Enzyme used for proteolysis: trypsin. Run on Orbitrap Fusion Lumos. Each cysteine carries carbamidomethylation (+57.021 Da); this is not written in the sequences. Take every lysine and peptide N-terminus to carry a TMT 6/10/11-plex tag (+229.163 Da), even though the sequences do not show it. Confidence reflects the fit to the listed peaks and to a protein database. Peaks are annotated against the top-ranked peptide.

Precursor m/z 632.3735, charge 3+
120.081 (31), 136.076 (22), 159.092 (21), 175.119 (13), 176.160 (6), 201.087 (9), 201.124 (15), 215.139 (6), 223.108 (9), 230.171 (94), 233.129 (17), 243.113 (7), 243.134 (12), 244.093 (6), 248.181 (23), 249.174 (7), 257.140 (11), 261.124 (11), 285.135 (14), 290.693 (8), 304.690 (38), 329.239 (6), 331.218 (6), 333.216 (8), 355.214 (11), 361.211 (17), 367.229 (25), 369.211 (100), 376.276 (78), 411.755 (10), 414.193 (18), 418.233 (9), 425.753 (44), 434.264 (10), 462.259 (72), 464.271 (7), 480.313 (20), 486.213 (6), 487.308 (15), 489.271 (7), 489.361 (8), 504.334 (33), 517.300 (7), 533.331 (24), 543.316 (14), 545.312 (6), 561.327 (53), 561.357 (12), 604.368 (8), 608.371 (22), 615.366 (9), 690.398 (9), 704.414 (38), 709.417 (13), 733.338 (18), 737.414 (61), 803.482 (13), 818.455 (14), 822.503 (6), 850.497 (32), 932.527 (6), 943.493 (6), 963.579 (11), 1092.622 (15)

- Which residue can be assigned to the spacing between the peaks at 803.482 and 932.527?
  With a residue mass of 129.043, glutamate (E) matches the gap of 129.045.

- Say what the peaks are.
  m/z 201.087: AE internal
m/z 215.139: EL-CO internal
m/z 230.171: intact tag
m/z 243.134: EL internal
m/z 304.690: b3++
m/z 367.229: b1+
m/z 369.211: b4++
m/z 376.276: y1+
m/z 425.753: b5++
m/z 480.313: b2+
m/z 487.308: y2-NH3+
m/z 504.334: y2+
m/z 608.371: b3+
m/z 615.366: y3-H2O+
m/z 704.414: y4+
m/z 709.417: a4+
m/z 737.414: b4+
m/z 803.482: y5+
m/z 822.503: a5+
m/z 850.497: b5+
m/z 932.527: y6+
m/z 963.579: b6+
m/z 1092.622: b7+

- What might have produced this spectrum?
  HLQELLEVAEQK, probability 99%

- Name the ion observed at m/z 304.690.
  That's b3++ at m/z 304.690, in other words the first 3 residues (HLQ), charge 2+.